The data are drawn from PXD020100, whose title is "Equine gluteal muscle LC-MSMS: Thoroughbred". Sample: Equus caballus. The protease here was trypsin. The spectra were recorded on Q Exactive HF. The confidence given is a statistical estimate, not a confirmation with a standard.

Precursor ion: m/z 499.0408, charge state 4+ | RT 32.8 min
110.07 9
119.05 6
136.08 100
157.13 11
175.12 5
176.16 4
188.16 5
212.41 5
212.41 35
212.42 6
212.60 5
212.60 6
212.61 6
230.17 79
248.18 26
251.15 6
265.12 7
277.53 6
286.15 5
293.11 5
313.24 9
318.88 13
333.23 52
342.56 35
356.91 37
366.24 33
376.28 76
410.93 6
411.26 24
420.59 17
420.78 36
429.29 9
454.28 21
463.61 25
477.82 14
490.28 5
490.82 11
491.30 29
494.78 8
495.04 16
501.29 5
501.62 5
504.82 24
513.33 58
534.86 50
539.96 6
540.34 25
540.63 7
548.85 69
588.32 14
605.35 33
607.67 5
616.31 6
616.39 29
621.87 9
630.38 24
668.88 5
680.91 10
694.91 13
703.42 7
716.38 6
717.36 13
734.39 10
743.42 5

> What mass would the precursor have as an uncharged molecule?
A neutral mass of 1992.134 Da follows from (m/z − 1.00728) × 4.

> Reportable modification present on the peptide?
Yes. Modification entry: a TMT 6/10/11-plex tag on the N-terminus, a TMT 6/10/11-plex tag on K2 and a TMT 6/10/11-plex tag on K11.

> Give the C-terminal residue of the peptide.
Lysine [K].

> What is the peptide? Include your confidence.
[TMT6plex]-RK[TMT6plex]NPAAYENDK[TMT6plex] (99%)

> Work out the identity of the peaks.
y1+ +K[TMT6plex] = 376.28, y2+ +D = 491.30, y3+ +N = 605.35, y4+ +E = 734.39, b3++ +[TMT6plex]-RK[TMT6plex]N = 429.29, b4++ +P = 477.82, b4+++ = 318.88, b5++ +A = 513.33, b5+++ = 342.56, b6++ +A = 548.85, b6+++ = 366.24, b7++ +Y = 630.38, b7+++ = 420.59, b8++ +E = 694.91, b8+++ = 463.61, b9+++ +N = 501.62, b10+++ +D = 539.96, y3-NH3+ = 588.32, y4-H2O+ = 716.38, y4-NH3+ = 717.36, b3-NH3++ = 420.78, b5-NH3++ = 504.82, b6-NH3++ = 540.34, b7-NH3++ = 621.87, b9-NH3++ = 743.42, prec-NH3++++ = 494.78, int YE-CO = 265.12, int YE = 293.11, imm(Y) = 136.08, tag ion = 230.17, prec-NH3++++ isotope = 495.04

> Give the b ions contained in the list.
b3, b4, b5, b6, b7, b8, b9 and b10.

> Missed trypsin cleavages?
Yes, 2; the enzyme did not cut after R1 and K2.

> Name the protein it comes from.
Cytochrome b-c1 complex subunit 8 (UQCRQ, A0A3Q2HF92), residues 173 to 183.

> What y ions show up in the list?
y1, y2, y3 and y4.